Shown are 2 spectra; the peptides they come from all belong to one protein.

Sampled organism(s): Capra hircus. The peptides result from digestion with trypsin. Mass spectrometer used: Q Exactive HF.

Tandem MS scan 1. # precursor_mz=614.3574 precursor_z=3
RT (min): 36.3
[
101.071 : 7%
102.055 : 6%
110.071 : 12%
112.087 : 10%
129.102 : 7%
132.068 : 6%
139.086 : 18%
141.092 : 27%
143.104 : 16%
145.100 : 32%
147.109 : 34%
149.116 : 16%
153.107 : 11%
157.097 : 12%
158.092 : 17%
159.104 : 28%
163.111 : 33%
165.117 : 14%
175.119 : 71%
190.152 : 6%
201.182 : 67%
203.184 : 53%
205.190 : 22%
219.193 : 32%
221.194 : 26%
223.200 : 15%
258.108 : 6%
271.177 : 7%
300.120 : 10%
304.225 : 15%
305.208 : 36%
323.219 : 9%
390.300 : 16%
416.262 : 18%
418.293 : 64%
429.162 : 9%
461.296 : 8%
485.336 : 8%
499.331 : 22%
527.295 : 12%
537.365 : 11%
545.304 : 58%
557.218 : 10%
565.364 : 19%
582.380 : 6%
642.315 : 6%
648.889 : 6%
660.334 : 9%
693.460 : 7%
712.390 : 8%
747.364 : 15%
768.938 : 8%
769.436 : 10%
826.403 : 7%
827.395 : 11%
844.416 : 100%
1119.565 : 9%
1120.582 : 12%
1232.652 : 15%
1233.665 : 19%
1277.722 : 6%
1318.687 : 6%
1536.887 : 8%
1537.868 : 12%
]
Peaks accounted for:
ion	m/z
y1 +R	175.119
y3 +QL	416.262
y4 +E	545.304
y5 +D	660.334
y6 +S	747.364
y7 +P	844.416
y9²⁺ +FK(+304.21)	712.390
b1 +(+304.21)-L	418.293
b2 +F	565.364
b3²⁺ +K(+304.21)	499.331
b6²⁺ +PSD	648.889
y1-NH3	158.092
y2-NH3	271.177
y4-H2O	527.295
y5-H2O	642.315
y7-H2O	826.403
y7-NH3	827.395
b5-H2O²⁺	582.380
b8-NH3²⁺	768.938
a1	390.300
a2	537.365
int. EQ	258.108
int. PSD	300.120
int. PSDE	429.162
int. PSDEQ	557.218
imm Q	101.071
imm E	102.055
imm R-NH3	112.087
b8-NH3²⁺ 13C	769.436
ID: (+304.21)-LFK(+304.21)PSDEQLR (confidence 99%)

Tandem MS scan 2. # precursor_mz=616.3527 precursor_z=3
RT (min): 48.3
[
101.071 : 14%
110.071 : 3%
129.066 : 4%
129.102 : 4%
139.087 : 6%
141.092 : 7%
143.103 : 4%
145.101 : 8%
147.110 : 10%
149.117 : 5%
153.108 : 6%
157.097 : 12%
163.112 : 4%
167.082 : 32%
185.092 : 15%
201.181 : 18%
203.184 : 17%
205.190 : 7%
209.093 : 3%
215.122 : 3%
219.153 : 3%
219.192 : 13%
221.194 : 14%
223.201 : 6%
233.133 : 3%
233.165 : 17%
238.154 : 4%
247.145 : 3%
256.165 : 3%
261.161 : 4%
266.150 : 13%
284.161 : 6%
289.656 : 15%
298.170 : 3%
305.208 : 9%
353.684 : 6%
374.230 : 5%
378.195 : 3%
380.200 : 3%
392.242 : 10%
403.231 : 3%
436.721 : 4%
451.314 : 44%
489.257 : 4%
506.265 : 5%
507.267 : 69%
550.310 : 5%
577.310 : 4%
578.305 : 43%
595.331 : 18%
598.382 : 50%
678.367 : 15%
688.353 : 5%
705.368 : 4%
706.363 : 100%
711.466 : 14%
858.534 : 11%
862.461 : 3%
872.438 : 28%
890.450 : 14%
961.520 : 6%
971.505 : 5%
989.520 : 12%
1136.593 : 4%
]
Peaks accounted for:
ion	m/z
y1 +K(+304.21)	451.314
y2 +F	598.382
y3 +L	711.466
y4 +F	858.534
b1 +(+304.21)-S	392.242
b2 +D	507.267
b3 +A	578.305
b4 +Q	706.363
b6 +PS	890.450
b7 +V	989.520
b8 +F	1136.593
b2-H2O	489.257
b4-H2O	688.353
b6-H2O	872.438
b7-H2O	971.505
a3	550.310
a4	678.367
a7	961.520
int. PS-CO	157.097
int. PS-H2O	167.082
int. PS	185.092
int. VF	247.145
int. PSV-H2O	266.150
int. PSV	284.161
imm Q	101.071
whole tag	305.208
ID: (+304.21)-SDAQPSVFLFK(+304.21) (confidence 99%)

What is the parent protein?
Ig-like domain-containing protein (A0A8C2NQS3).

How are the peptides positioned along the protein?
SDAQPSVFLFK (118-128), LFKPSDEQLR (126-135).

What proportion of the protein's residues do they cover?
They account for 18 of the protein's 281 residues (6%).